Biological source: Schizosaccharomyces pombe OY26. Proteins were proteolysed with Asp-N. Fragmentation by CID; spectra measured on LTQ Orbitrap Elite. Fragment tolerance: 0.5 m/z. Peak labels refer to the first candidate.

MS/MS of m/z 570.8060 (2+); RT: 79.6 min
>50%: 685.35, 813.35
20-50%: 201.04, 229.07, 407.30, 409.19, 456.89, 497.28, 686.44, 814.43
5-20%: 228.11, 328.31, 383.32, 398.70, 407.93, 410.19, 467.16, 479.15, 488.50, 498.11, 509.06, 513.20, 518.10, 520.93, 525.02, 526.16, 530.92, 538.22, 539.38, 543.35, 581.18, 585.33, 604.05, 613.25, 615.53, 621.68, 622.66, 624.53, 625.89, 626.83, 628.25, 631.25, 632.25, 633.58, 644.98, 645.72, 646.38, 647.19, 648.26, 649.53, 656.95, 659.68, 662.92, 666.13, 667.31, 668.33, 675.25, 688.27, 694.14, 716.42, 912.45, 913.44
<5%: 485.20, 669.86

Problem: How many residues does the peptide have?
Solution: Peptide length = 9 residues.

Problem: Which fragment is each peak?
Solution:
409.19	y3
685.35	y5
813.35	y6
407.30	y6²⁺
912.45	y7
456.89	y7²⁺
513.20	y8²⁺
229.07	b2
585.33	b5
538.22	y4-H2O
667.31	y5-H2O
201.04	a2
410.19	y3 M+1
686.44	y5 M+1
814.43	y6 M+1
913.44	y7 M+1

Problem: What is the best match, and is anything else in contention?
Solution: DIVKEFSRF - confident

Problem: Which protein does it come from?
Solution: Actin-related protein 3 (act2, P32390), residues 250 to 258.

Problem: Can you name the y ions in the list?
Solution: y3, y5, y6, y7 and y8.

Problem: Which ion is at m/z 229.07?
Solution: The m/z 229.07 peak is b2, meaning the first 2 residues (DI), charge 1+.